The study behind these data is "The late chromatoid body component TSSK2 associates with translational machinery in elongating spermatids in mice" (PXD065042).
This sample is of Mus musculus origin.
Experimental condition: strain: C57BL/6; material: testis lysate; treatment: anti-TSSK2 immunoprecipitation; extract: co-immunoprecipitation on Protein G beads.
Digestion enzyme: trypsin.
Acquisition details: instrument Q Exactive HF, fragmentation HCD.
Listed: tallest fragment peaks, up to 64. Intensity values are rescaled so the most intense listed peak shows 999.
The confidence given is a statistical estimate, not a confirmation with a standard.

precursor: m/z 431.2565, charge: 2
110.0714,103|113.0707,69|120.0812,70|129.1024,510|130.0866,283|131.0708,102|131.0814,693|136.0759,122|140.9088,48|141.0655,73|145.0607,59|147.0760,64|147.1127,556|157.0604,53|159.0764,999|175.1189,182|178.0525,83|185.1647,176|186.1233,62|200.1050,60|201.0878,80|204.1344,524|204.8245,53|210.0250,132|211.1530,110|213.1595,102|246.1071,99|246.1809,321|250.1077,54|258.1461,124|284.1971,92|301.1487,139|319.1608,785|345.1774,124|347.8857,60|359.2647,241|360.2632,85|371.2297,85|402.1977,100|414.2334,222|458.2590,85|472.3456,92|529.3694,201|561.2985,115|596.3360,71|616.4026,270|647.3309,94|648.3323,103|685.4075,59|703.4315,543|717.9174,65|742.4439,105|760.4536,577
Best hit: TGSSGIIVK
Confidence in the match: 99%
Mods: none
Formula: C37H68N10O13
Theoretical neutral mass: 860.4967 Da
Intensity explained: 62%
Backbone bonds with an ion: 8 of 8
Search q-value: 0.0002
From protein: Piwi-like protein 1 (Piwil1, Q9JMB7)
Position in protein: 106-114
Measured neutral mass: 860.498 Da
Labelled peaks:
110.0714,103 = n/a|113.0707,69 = n/a|120.0812,70 = n/a|129.1024,510 = y1-H2O|130.0866,283 = y1-NH3|131.0708,102 = n/a|131.0814,693 = a2|136.0759,122 = n/a|140.9088,48 = n/a|141.0655,73 = b2-H2O|145.0607,59 = internal-GS|147.0760,64 = n/a|147.1127,556 = y1|157.0604,53 = n/a|159.0764,999 = b2|175.1189,182 = n/a|178.0525,83 = n/a|185.1647,176 = internal-IV-CO|186.1233,62 = n/a|200.1050,60 = n/a|201.0878,80 = n/a|204.1344,524 = n/a|204.8245,53 = n/a|210.0250,132 = n/a|211.1530,110 = n/a|213.1595,102 = internal-IV|246.1071,99 = b3|246.1809,321 = y2|250.1077,54 = n/a|258.1461,124 = internal-SGI|284.1971,92 = internal-GII|301.1487,139 = n/a|319.1608,785 = n/a|345.1774,124 = internal-SSGI|347.8857,60 = n/a|359.2647,241 = y3|360.2632,85 = n/a|371.2297,85 = internal-SGII|402.1977,100 = n/a|414.2334,222 = n/a|458.2590,85 = n/a|472.3456,92 = y4|529.3694,201 = y5|561.2985,115 = n/a|596.3360,71 = n/a|616.4026,270 = y6|647.3309,94 = n/a|648.3323,103 = n/a|685.4075,59 = n/a|703.4315,543 = y7|717.9174,65 = n/a|742.4439,105 = y8-H2O|760.4536,577 = y8